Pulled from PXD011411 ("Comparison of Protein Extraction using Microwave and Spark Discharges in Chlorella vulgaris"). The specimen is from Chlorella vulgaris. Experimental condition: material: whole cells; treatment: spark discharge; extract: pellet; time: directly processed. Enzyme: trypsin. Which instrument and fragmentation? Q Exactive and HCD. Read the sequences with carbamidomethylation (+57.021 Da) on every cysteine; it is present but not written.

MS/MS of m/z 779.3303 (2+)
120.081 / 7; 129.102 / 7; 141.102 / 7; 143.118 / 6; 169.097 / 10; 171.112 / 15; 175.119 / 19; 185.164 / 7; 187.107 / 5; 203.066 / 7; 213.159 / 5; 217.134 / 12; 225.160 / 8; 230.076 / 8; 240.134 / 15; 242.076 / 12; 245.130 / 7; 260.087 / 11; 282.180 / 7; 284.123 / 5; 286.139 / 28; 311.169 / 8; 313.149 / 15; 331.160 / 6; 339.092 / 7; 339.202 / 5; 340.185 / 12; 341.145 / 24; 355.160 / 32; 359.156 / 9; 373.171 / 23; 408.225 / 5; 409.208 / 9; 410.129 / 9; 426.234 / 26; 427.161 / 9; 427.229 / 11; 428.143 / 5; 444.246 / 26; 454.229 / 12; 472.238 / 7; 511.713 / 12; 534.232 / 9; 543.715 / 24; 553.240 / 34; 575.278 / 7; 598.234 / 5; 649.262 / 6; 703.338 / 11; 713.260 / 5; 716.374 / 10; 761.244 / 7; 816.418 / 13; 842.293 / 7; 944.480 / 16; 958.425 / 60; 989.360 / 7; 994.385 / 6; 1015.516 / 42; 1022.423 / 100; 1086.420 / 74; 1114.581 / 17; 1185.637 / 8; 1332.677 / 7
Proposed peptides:
1. LGDSVPFEDM[+15.9949]M[+15.9949]ER	99%
PTMs: oxidation on M10 and oxidation on M11
Elemental formula: C64H100N16O25S2
Mass error: -1.7 ppm
Share of listed intensity explained: 48%
Stretches of unproven order: L1-G2, M10-E12
Assigned peaks: F immonium = 120.081, a2 = 143.118, b2 = 171.112, y1 = 175.119, int. GDS-H2O = 242.076, int. GDS = 260.087, b3 = 286.139, b4-H2O = 355.160, int. GDSV = 359.156, b4 = 373.171, a5 = 444.246, b5-H2O = 454.229, b5 = 472.238, y8-CH4SO 2+ = 511.713, y4-CH4SO = 534.232, y8 2+ = 543.715, y4 = 598.234, y5-CH4SO = 649.262, y5 = 713.260, y6 = 842.293, y7 = 989.360, y8-CH4SO = 1022.423, y8 = 1086.420
Further peaks fit a co-eluting peptide: DNGSAVAQLQAEAER (2+, m/z 779.88): b2 = 230.076, y5 = 575.278, y6 = 703.338, y7 = 816.418, y8 = 944.480, y9 = 1015.516, y10 = 1114.581